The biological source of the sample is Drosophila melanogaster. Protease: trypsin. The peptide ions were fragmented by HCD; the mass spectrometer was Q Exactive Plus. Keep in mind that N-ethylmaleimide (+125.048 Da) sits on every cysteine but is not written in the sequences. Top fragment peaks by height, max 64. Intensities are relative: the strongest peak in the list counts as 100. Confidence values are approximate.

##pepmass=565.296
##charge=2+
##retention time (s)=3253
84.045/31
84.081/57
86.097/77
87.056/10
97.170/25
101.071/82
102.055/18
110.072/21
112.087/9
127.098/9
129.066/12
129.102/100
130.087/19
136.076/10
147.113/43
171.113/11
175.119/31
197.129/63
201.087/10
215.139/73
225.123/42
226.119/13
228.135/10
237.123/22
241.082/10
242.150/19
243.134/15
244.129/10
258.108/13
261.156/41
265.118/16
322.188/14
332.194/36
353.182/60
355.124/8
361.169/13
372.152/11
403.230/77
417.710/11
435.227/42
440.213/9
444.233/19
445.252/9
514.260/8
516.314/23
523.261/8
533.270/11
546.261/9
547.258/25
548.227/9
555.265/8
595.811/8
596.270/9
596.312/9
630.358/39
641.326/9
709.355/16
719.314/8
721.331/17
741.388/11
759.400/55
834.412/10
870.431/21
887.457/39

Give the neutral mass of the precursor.
From (m/z − 1.00728) × 2 we get 1128.577 Da.

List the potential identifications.
* ELQENIAANK 99%

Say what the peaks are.
147.113 = y1 | 261.156 = y2 | 332.194 = y3 | 403.230 = y4 | 516.314 = y5 | 630.358 = y6 | 759.400 = y7 | 887.457 = y8 | 444.233 = y8 2+ | 243.134 = b2 | 129.102 = y1-H2O | 130.087 = y1-NH3 | 244.129 = y2-NH3 | 741.388 = y7-H2O | 870.431 = y8-NH3 | 435.227 = y8-H2O 2+ | 225.123 = b2-H2O | 353.182 = b3-H2O | 596.270 = b5-H2O | 709.355 = b6-H2O | 102.055 = a1 | 215.139 = a2 | 228.135 = int NI | 242.150 = int LQ | 258.108 = int QE | 372.152 = int QEN | 84.045 = Imm-E-H2O | 84.081 = Imm-K-NH3 | 86.097 = Imm-L/I | 87.056 = Imm-N | 101.071 = Imm-Q